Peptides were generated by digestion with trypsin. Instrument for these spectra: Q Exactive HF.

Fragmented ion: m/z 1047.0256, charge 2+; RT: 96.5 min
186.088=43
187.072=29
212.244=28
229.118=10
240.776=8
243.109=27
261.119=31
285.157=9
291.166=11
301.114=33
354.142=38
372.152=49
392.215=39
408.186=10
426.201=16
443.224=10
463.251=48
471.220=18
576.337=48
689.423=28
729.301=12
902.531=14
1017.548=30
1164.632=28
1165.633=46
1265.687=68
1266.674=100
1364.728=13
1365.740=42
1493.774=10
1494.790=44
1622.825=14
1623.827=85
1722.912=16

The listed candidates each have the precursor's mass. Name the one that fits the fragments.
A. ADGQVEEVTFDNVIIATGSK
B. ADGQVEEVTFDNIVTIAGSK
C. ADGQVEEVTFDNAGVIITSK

Chosen: A (ADGQVEEVTFDNVIIATGSK). The b and y ion matches total 16 for A, 13 for B and 11 for C.

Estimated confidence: confident
Matched peaks:
186.088 → int GQ
187.072 → b2
229.118 → int VE
285.157 → int GQV
291.166 → y3
301.114 → int DGQ
354.142 → b4-H2O
372.152 → b4
392.215 → y4
443.224 → a5
463.251 → y5
471.220 → b5
576.337 → y6
689.423 → y7
729.301 → b7
902.531 → y9
1017.548 → y10
1164.632 → y11
1265.687 → y12
1364.728 → y13
1493.774 → y14
1622.825 → y15